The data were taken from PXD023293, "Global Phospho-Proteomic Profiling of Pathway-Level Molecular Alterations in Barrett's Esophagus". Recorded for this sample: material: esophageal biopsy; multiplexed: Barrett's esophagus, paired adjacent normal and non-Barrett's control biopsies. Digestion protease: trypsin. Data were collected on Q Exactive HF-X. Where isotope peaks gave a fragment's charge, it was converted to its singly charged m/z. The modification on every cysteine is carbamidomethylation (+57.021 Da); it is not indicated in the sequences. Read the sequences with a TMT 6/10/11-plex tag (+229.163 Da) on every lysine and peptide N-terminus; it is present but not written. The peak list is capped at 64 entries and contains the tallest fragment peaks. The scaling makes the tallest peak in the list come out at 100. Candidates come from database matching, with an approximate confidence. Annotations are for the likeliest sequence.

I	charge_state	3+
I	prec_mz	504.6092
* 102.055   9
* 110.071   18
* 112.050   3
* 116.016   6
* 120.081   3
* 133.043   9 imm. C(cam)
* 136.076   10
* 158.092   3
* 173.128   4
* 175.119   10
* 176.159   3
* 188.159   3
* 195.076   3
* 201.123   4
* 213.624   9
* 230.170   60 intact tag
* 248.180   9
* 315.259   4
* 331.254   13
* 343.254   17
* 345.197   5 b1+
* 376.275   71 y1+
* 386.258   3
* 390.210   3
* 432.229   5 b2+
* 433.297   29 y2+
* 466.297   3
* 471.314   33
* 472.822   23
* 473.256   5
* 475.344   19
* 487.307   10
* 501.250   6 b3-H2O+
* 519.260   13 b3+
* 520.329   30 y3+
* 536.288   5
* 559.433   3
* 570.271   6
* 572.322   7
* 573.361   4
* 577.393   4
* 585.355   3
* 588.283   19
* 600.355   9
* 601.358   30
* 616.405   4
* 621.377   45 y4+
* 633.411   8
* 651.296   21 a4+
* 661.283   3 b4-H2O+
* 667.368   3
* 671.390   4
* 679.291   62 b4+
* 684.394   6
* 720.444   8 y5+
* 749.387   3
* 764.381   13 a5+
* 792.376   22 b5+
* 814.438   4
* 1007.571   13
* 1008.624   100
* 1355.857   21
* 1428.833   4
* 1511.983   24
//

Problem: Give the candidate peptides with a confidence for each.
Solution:
  DSSCIVTSGK, probability 0.99

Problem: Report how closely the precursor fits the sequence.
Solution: Error in ppm: -0.6 (calculated m/z 504.6095).